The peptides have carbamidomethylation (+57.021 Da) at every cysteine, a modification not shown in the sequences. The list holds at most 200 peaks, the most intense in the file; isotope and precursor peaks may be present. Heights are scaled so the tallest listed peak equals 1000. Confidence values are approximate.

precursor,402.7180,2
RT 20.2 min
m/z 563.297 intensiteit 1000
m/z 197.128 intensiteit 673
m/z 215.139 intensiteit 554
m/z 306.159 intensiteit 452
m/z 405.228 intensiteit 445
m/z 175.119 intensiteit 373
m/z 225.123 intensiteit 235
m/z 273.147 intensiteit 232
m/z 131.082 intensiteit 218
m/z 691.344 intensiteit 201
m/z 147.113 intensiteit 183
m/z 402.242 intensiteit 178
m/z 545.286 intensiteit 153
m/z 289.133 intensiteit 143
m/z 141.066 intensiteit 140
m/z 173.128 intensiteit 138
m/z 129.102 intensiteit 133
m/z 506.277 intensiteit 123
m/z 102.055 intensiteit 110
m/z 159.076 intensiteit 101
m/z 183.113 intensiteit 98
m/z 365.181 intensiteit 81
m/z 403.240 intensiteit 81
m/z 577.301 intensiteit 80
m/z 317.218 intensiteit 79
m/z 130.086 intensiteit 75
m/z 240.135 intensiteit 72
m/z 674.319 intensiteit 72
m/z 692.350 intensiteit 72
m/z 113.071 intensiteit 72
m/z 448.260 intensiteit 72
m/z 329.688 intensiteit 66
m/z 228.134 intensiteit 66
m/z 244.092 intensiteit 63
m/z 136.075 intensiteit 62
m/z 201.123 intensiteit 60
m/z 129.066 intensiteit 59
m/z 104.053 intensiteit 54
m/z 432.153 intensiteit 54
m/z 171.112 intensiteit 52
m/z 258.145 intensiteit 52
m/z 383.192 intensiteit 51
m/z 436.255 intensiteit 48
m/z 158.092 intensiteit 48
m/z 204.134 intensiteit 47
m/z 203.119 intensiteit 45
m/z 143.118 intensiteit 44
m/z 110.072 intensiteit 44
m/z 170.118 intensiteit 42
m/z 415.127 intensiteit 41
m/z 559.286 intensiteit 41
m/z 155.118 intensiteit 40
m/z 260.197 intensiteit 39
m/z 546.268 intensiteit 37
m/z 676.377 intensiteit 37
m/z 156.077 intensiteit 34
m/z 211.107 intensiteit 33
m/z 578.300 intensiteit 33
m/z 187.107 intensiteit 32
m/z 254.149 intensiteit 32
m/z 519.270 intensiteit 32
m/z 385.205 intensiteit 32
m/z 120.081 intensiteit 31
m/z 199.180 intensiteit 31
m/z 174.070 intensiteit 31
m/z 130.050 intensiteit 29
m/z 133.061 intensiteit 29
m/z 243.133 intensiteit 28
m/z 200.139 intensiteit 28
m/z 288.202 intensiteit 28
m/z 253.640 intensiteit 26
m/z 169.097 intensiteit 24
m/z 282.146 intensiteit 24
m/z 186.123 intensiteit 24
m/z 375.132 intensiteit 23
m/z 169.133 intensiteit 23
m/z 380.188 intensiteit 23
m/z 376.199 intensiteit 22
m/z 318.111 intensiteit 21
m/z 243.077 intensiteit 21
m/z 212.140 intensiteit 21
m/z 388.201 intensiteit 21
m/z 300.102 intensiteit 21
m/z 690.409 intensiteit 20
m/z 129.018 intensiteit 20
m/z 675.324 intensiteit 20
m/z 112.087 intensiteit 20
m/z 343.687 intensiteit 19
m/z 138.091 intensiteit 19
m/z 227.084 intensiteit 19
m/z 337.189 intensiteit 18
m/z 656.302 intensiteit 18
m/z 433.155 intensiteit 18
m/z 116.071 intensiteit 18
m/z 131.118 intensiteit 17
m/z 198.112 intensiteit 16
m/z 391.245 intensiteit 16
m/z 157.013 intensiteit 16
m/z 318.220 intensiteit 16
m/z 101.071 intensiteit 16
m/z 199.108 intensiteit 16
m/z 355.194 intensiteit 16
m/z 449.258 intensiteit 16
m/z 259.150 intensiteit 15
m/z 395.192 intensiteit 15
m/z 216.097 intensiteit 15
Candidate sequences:
1. LNEMGIK (fairly confident)
Modified residues: none | Monoisotopic mass: 803.4211 Da | Precursor error: +0.4 ppm | Explained intensity: 16% | Cleavages seen: 6 of 6 | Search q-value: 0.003 | Neutral mass: 803.421 Da | Order not shown by the fragments: none
Interpreted peaks: 102.06 is Imm-E, 104.05 is Imm-M, 129.10 is y1-H2O+, 130.09 is y1-NH3+, 147.11 is y1+, 200.14 is a2+, 211.11 is b2-NH3+, 228.13 is b2+, 260.20 is y2+, 317.22 is y3+, 318.22 is y3+ 13C, 448.26 is y4+, 559.29 is y5-H2O+, 577.30 is y5+, 578.30 is y5+ 13C, 674.32 is y6-NH3+, 675.32 is y6-NH3+ 13C, 691.34 is y6+, 692.35 is y6+ 13C

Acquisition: The enzyme used for digestion was trypsin. Spectra were acquired by HCD fragmentation; the instrument was Q Exactive HF.